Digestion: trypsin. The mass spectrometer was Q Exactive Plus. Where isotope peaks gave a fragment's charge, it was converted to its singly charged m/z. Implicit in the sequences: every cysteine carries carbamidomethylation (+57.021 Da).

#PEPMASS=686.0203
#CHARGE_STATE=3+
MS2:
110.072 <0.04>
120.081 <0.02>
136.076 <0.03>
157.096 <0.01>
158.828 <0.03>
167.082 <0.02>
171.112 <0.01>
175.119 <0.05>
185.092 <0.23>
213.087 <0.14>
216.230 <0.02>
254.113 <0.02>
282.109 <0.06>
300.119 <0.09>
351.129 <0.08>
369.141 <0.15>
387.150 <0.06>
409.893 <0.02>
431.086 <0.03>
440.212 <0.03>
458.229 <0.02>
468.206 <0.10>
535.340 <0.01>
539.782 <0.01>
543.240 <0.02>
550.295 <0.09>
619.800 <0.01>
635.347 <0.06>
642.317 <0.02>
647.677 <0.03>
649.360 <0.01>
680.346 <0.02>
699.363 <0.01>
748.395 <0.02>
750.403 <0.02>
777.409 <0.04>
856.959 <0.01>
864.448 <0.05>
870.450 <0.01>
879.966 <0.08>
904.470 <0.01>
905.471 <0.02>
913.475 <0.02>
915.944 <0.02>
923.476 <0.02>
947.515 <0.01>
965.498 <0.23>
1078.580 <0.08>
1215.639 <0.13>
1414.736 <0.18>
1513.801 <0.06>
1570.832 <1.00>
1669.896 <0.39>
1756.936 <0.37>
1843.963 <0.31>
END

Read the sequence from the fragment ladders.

Precursor neutral mass is 2055.039 Da (m/z 686.0203, charge state 3+).

y ions read from the C-terminal end; the starting point is water plus a proton (19.018):
y1 175.119: +156.101 = R
y 550.295: +375.176 = residues not identified by this step
y 649.360: +99.065 = V
y 750.403: +101.043 = T
y 864.448: +114.045 = N
y 965.498: +101.050 = T
y 1078.580: +113.082 = L/I
y 1215.639: +137.059 = H
y 1414.736: +199.097 = a mass that would fit A + Q
y 1513.801: +99.065 = V
y 1570.832: +57.031 = G
y 1669.896: +99.064 = V
y 1756.936: +87.040 = S
y 1843.963: +87.027 = S
Gap between the last y ion and the whole peptide (MH+): 212.08 = a mass that would fit D + P

With a proton (1.007) as the starting point, the b ladder from the N-terminus reads:
b2 213.087: +212.080 = a mass that would fit D + P
b3 300.119: +87.032 = S
b4 387.150: +87.031 = S
b 543.240: +156.090 = a mass that would fit R, or G + V
b 642.317: +99.077 = V

Putting the steps together: [gap 212.080]SSVGV[gap 199.097]HLTNTV[gap 375.176]R. This is not a full sequence. Mass does not tell L from I, so L stands for either.

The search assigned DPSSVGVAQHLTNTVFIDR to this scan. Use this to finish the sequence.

212.080: DP, 212.080 by calculation
199.097: AQ, 199.096 by calculation
375.176: FID, 375.179 by calculation
Calculated mass 2055.039 Da; observed 2055.039 Da.

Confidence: 0.99
Identified fragments:
175.119 → y1
550.295 → y4
649.360 → y5
750.403 → y6
864.448 → y7
965.498 → y8
1078.580 → y9
1215.639 → y10
1414.736 → y12
1513.801 → y13
1570.832 → y14
1669.896 → y15
1756.936 → y16
1843.963 → y17
647.677 → y18^3+
213.087 → b2
300.119 → b3
387.150 → b4
543.240 → b6
642.317 → b7
699.363 → y12-NH3^2+
748.395 → y13-H2O^2+
777.409 → y14-NH3^2+
870.450 → y16-NH3^2+
913.475 → y17-H2O^2+
282.109 → b3-H2O
369.141 → b4-H2O
468.206 → b5-H2O
185.092 → a2
680.346 → parent-NH3^3+
157.096 → int. VG
171.112 → int. VA
110.072 → Imm-H
120.081 → Imm-F